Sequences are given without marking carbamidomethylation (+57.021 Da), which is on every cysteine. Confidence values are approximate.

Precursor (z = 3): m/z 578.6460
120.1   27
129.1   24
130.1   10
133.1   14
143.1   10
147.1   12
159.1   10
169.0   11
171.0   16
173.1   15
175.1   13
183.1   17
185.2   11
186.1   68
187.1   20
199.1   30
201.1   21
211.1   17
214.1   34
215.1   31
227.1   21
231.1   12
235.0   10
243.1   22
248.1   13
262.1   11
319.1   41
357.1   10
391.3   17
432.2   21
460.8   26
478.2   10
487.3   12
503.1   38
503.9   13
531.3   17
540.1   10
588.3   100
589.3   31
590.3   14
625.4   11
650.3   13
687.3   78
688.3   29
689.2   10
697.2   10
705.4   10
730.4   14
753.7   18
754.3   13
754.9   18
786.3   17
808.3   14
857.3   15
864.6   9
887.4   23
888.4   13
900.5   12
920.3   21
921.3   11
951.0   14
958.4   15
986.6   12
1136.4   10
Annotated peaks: 175.1 [y1] | 186.1 [a2] | 214.1 [b2] | 262.1 [y2] | 319.1 [y3] | 432.2 [y4] | 503.1 [b5] | 531.3 [y5] | 588.3 [y6] | 589.3 [y6 iso1] | 687.3 [y7] | 688.3 [y7 iso1] | 887.4 [y9] | 888.4 [y9 iso1]
Hits:
1. NVTSTCIATVVGVLGSR (0.99)
Modifications: only the fixed ones | Formula: C72H128N22O25S | Calculated monoisotopic mass: 1732.9142 Da | Matched intensity: 41% | Backbone bonds with an ion: 10 of 16 | Protein match: Polycomb protein Scm (Scm, Q9VHA0) | Taxon: Drosophila melanogaster | Residues whose order the peaks leave open: N1-V2, T3-T5, C6-A8, T9-V10

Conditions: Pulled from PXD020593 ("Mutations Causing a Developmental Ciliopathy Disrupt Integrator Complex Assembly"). Species in the dataset: Drosophila melanogaster and Homo sapiens. Sample conditions: strain: S2. Digest: trypsin. Tandem mass spectra were obtained on Orbitrap Fusion. Fragment masses are of low resolution, good to about 0.5 m/z.